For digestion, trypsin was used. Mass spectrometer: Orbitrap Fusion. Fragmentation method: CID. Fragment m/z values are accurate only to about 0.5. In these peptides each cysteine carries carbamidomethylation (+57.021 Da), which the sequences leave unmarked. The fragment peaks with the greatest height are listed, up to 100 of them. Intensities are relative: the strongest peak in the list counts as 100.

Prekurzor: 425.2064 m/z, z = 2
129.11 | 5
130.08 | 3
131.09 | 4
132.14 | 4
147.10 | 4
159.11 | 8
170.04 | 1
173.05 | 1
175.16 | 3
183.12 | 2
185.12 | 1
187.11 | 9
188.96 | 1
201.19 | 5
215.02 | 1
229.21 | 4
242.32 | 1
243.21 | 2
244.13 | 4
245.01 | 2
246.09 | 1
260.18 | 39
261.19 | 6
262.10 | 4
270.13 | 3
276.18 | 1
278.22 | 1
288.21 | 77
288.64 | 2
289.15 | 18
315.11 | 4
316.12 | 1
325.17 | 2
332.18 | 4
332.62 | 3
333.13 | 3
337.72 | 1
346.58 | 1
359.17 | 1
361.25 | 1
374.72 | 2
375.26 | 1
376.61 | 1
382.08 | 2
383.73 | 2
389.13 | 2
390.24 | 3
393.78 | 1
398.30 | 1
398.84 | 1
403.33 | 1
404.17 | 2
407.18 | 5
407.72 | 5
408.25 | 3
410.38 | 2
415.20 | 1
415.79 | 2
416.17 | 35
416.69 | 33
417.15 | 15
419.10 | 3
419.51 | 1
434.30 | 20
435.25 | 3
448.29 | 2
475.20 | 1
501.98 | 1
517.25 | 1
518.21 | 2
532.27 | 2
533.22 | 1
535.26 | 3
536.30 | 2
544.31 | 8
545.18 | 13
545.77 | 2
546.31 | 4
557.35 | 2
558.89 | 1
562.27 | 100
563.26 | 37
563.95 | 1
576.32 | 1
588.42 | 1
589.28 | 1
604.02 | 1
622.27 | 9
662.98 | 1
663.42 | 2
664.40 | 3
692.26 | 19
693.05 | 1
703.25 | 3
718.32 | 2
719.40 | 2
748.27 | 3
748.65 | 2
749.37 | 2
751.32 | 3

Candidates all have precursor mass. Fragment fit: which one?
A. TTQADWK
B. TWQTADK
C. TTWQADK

Choose B, TWQTADK. In terms of matched b and y ions, the counts are 8 for A, 12 for B and 9 for C.

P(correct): 95%
Ion assignments: 129.11: y1-18, 147.10: y1, 159.11: Imm-W, 244.13: y2-18, 260.18: a2, 270.13: b2-18, 288.21: b2, 315.11: y3-18, 374.72: y6^2, 416.69: p-18^2, 434.30: y4, 435.25: y4 M+1, 544.31: y5-18, 562.27: y5, 563.26: y5 M+1, 703.25: b6